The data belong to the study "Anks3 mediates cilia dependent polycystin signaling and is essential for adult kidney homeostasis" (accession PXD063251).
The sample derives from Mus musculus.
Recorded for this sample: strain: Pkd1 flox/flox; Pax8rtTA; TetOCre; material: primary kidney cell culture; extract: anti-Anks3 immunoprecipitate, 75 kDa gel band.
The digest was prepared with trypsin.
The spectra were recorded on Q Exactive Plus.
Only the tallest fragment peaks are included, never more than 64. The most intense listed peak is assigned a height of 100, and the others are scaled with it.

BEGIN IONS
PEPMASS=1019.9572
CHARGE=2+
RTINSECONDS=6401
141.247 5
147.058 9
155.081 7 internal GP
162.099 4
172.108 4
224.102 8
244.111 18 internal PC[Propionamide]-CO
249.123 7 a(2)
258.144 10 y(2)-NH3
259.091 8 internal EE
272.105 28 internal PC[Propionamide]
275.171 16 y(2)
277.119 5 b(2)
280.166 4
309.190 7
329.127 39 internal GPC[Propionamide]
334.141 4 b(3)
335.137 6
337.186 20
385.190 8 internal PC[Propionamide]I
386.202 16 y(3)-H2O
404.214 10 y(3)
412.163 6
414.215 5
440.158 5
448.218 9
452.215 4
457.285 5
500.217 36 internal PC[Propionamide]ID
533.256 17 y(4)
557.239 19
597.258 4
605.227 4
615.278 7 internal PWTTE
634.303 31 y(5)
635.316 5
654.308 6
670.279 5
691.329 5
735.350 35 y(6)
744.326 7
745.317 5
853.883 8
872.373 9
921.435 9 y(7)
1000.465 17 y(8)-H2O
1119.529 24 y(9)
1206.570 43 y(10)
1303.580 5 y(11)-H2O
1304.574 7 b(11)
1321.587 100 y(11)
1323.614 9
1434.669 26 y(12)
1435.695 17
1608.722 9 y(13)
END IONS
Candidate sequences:
1. FEGPC[Propionamide]IDSTPWTTEEQK (90%)
PTMs: propionamide on C5 | Intensity explained: 73% | Backbone bonds with an ion: 13 of 16 | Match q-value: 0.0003 | Organism: Mus musculus | Neutral mass: 2037.900 Da